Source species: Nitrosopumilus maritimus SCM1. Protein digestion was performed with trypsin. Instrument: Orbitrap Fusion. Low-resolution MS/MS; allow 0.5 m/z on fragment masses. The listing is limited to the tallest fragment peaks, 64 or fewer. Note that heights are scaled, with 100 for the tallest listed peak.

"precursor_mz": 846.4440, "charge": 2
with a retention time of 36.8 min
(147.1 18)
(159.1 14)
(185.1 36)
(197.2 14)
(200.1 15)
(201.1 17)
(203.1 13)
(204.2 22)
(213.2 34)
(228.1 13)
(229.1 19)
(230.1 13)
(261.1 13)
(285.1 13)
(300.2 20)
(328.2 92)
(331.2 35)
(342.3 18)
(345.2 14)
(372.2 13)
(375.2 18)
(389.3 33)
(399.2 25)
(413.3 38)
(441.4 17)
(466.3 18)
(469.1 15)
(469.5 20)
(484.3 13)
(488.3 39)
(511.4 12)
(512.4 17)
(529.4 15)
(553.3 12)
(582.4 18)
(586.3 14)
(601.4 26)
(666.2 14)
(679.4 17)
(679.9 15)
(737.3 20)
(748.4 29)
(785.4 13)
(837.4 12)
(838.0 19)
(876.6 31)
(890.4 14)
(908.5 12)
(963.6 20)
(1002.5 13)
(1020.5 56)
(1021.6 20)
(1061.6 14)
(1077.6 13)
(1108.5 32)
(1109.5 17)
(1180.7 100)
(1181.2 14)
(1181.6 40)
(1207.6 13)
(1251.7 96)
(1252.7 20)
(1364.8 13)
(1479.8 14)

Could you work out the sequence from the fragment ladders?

Precursor at m/z 846.4440 and 2+, hence neutral mass 1690.873 Da.

y ions in order from the C-terminus, measured from water plus a proton (19.018):
y1 147.1: +128.1 = K/Q
y2 204.2: +57.1 = G
y4 389.3: +185.1 = possibly A + N, or G + K/Q (order not shown)
y5 488.3: +99.0 = V
y6 601.4: +113.1 = L/I
y7 748.4: +147.0 = F
y(n) 876.6: +128.2 = possibly K/Q, or A + G (order not shown)
y(n) 963.6: +87.0 = S
y(n) 1020.5: +56.9 = G
y(n) 1180.7: +160.2 = C(+57.02)
y(n) 1251.7: +71.0 = A
y(n) 1364.8: +113.1 = L/I
y(n) 1479.8: +115.0 = D
The gap from the last y ion to the whole peptide (MH+) is 212.1, which corresponds to possibly D + P, or L/I + V (order not shown)

Beginning at a proton (1.007), read the b ions from the N-terminus:
b2 213.2: +212.2 = possibly D + P, or L/I + V (order not shown)
b3 328.2: +115.0 = D
b4 441.4: +113.2 = L/I
b5 512.4: +71.0 = A

That gives {212.2}DLAC(cam)GS{128.2}FLV{185.1}G(K/Q); these steps do not settle the rest. I and L are not distinguished.

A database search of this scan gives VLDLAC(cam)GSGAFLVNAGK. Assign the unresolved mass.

The gap of 212.2 is VL, calculated 212.152.
The gap of 128.2 is GA, calculated 128.059.
The gap of 185.1 is NA, calculated 185.080.
Whole peptide: calculated 1690.871 Da, measured 1690.873.

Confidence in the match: 99%
Annotated peaks:
y12: 1180.7
y13: 1251.7
b3: 328.2
y11: 1020.5
y5: 488.3
a4: 413.3
a2: 185.1
b2: 213.2
y4: 389.3
y9: 876.6
y7: 748.4
y6: 601.4
y2: 204.2
y13+i: 1252.7
y11+i: 1021.6
a3: 300.2
y10: 963.6
y1: 147.1
b4: 441.4
b5: 512.4
y15: 1479.8
y4-NH3: 372.2
a5: 484.3
y14: 1364.8
prec-H2O²⁺: 837.4